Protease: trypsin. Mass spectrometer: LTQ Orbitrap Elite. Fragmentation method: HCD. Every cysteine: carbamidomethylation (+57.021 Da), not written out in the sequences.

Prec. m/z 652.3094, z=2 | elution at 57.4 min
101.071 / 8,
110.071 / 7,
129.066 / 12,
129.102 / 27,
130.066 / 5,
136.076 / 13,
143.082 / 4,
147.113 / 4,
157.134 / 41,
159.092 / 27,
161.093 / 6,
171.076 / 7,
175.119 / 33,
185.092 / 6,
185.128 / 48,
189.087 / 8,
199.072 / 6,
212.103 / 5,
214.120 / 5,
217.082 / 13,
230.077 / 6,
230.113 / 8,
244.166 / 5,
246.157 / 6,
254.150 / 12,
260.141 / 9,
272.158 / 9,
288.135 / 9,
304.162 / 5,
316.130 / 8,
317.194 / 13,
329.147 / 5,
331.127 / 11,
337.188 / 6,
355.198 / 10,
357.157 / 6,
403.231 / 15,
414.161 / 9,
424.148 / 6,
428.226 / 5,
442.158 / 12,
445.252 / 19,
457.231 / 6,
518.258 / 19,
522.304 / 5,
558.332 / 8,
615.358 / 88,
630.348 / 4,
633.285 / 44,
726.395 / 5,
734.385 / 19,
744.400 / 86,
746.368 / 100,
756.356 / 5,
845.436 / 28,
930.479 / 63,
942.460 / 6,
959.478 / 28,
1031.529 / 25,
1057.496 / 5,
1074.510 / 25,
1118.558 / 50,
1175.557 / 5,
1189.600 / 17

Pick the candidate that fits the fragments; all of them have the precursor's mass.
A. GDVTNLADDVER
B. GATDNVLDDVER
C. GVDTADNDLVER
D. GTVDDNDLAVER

Answer: B (GATDNVLDDVER). Number of matched b and y ions: 5 for A, 12 for B, 3 for C and 3 for D.

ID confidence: almost certain, 99%
Fragment assignments: 101.07 -> a2, 129.07 -> b2, 175.12 -> y1, 212.10 -> b3-H2O, 230.11 -> b3, 304.16 -> y2, 329.15 -> internal DNV, 331.13 -> internal TDN, 403.23 -> y3, 442.16 -> b5-NH3, 518.26 -> y4, 633.29 -> y5, 746.37 -> y6, 845.44 -> y7, 942.46 -> y8-NH3, 959.48 -> y8, 1074.51 -> y9, 1175.56 -> y10
Apparently also in the isolation window: LASTWEGIQAAR, charge 2, m/z 651.84; its peaks: 185.13 -> b2, 246.16 -> y2, 272.16 -> b3, 317.19 -> y3, 445.25 -> y4, 558.33 -> y5, 615.36 -> y6, 744.40 -> y7, 930.48 -> y8, 1031.53 -> y9, 1118.56 -> y10, 1189.60 -> y11